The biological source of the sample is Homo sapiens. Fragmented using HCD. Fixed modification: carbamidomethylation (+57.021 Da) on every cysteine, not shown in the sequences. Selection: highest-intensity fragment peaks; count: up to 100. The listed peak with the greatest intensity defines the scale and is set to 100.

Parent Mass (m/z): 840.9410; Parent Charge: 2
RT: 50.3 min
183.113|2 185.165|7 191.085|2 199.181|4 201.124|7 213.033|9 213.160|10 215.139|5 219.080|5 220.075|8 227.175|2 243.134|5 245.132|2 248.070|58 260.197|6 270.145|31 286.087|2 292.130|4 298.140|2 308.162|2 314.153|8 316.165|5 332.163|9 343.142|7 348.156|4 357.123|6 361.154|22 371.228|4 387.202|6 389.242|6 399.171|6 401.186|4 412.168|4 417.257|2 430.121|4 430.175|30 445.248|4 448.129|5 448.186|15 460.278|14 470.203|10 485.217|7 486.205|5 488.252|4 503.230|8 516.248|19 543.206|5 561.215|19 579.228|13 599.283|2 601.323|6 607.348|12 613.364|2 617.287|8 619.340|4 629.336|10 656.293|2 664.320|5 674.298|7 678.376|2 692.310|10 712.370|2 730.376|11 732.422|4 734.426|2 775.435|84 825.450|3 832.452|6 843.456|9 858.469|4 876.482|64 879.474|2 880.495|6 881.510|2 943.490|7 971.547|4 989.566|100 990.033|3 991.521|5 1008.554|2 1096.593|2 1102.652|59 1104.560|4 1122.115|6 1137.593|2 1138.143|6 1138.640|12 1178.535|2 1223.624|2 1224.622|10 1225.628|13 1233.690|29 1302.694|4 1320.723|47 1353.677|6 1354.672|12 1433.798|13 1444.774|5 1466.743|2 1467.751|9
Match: SCLSMIITPAFAELK (confidence 99%)
Modified residues: only the fixed ones
Formula: C75H125N17O22S2
Calculated mass: 1679.8627 Da
Intensity explained: 71%
Bonds covered: 12 of 14
Taxon: Homo sapiens
Residues whose order the peaks leave open: S1-C2, L14-K15
Assigned peaks:
  260.197 y2
  389.242 y3
  460.278 y4
  607.348 y5
  678.376 y6
  775.435 y7
  876.482 y8
  989.566 y9
  1102.652 y10
  1233.690 y11
  1320.723 y12
  1433.798 y13
  248.070 b2
  361.154 b3
  448.186 b4
  579.228 b5
  692.310 b6
  371.228 y3-H2O
  858.469 y8-H2O
  343.142 b3-H2O
  430.175 b4-H2O
  561.215 b5-H2O
  674.298 b6-H2O
  220.075 a2
  664.320 a6
  183.113 int. LS-H2O
  191.085 int. SM-CO
  199.181 int. II-CO
  201.124 int. LS
  215.139 int. IT
  219.080 int. SM
  227.175 int. II
  243.134 int. EL
  245.132 int. MI
  270.145 int. TPA
  314.153 int. LSM-H2O
  316.165 int. PAF
  332.163 int. LSM
  348.156 int. FAE
  387.202 int. PAFA
  445.248 int. LSMI
  516.248 int. PAFAE